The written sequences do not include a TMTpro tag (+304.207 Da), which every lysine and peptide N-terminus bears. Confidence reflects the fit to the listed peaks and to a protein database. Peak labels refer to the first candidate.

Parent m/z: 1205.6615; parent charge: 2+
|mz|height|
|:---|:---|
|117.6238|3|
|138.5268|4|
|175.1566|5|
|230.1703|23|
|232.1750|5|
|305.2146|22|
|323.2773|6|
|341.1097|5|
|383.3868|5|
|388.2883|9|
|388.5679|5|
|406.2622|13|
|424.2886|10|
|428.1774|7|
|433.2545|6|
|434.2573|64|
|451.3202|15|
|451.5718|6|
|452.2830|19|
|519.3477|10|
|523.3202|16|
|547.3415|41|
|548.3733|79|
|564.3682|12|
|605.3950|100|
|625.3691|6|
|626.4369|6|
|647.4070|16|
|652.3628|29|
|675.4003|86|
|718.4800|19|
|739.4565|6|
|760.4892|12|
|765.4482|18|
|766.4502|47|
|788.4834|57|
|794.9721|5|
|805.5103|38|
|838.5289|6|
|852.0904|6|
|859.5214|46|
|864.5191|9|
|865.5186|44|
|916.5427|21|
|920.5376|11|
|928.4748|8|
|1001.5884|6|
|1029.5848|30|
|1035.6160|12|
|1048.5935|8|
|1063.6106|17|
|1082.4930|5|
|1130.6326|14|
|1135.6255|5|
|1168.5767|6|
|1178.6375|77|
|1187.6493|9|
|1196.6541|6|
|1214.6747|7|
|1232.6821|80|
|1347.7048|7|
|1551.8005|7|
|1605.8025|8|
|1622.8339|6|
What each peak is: y3+ 605.3950, b3+ 675.4003, y9+ 1232.6821, y2+ 548.3733, b8+ 1178.6375, b1+ 434.2573, b4+ 788.4834, b5+ 859.5214, b2+ 547.3415, y5+ 805.5103, cleaved tag 305.2146, b6+ 916.5427, y4+ 718.4800, b7+ 1063.6106, a3+ 647.4070, y1+ 451.3202, a1+ 406.2622, a7+ 1035.6160, a4+ 760.4892, y6+ 920.5376, a2+ 519.3477, y7+ 1048.5935, b12+ 1605.8025, y10+ 1347.7048, internal-DPSQ 428.1774, y12+ 1551.8005, y9-H2O+ 1214.6747, y13+ 1622.8339, p-H2O++ 1196.6541, y8+ 1135.6255
First choice: ELQLAGFDPSQDSLGPK (confident)
Molecular formula: C95[13C]14H174N22[15N]4O34
Theoretical neutral mass: 2409.3037 Da
Intensity explained: 69%
Protein: Sulfate anion transporter 1 (Slc26a1, P58735)
Residues: 140-156
Protein's organism: Mus musculus
Residues the ladder does not order: none

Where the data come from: The sample was obtained from Mus musculus. Sample details: strain: C57BL/6J; genotype: wild type; mixed in run: ages 6, 15, 24 and 30 months. The protease used was trypsin. Note that the instrument was Orbitrap Fusion Lumos.